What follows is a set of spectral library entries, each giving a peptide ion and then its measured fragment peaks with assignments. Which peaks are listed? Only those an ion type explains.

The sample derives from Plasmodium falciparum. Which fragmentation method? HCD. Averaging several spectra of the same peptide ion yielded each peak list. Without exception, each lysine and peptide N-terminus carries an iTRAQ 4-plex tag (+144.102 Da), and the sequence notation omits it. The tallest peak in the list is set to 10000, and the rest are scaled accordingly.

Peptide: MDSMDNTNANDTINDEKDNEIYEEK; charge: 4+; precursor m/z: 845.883
136.073 : 3030 (Imm-Y)
145.105 : 4033 (cleaved tag)
158.089 : 740 (int. NA-CO)
186.084 : 1154 (int. NA)
187.140 : 903 (int. TI-CO)
198.083 : 1123 (int. NT-H2O)
199.068 : 442 (int. DT-H2O)
202.078 : 377 (int. DN-CO)
215.135 : 406 (int. TI)
216.094 : 1365 (int. NT)
217.078 : 812 (int. DT)
226.078 : 383 (int. NE-H2O)
230.073 : 2122 (int. DN)
244.088 : 479 (int. NE)
248.150 : 700 (a1)
265.113 : 667 (int. YE-CO)
276.144 : 1281 (b1)
291.210 : 10000 (y1)
293.108 : 656 (int. YE)
301.109 : 498 (int. AND)
313.109 : 1733 (int. DNT-H2O)
331.119 : 844 (int. DNT)
359.113 : 417 (int. NDE)
388.226 : 468 (int. KD)
391.171 : 3809 (b2)
402.240 : 3491 (y2-H2O)
420.251 : 6743 (y2)
450.207 : 539 (a3)
460.191 : 2174 (b3-H2O)
517.266 : 695 (int. DEK)
531.282 : 2008 (y3-H2O)
549.293 : 3855 (y3)
581.247 : 1186 (a4)
591.231 : 2012 (b4-H2O)
609.242 : 2307 (b4)
631.309 : 1268 (int. NDEK)
712.356 : 6035 (y4)
724.268 : 7417 (b5)
728.376 : 1129 (y9++)
783.890 : 1121 (y10-H2O++)
792.895 : 1838 (y10++)
821.289 : 357 (b6-NH3)
825.440 : 1321 (y5)
838.311 : 3447 (b6)
850.409 : 656 (y11++)
898.919 : 645 (y12-NH3++)
907.430 : 1633 (y12++)
921.347 : 1078 (b7-H2O)
939.358 : 970 (b7)
963.972 : 847 (y13++)
1014.496 : 682 (y14++)
1053.400 : 668 (b8)
1068.526 : 704 (y7)
1124.437 : 456 (b9)
1183.552 : 485 (y8)
Confidence: 99%

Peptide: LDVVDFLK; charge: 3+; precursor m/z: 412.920
145.109 : 1417 (cleaved tag)
215.104 : 161 (int. DV)
230.198 : 518 (a1)
235.109 : 1410 (int. DF-CO)
258.194 : 806 (b1)
263.104 : 235 (int. DF)
274.189 : 155 (y1-NH3)
291.216 : 10000 (y1)
373.221 : 9355 (b2)
404.300 : 4722 (y2)
444.296 : 1212 (a3)
472.290 : 5137 (b3)
543.365 : 187 (a4)
551.370 : 1033 (y3)
571.359 : 850 (b4)
666.397 : 571 (y4)
686.387 : 2236 (b5)
Confidence: 99%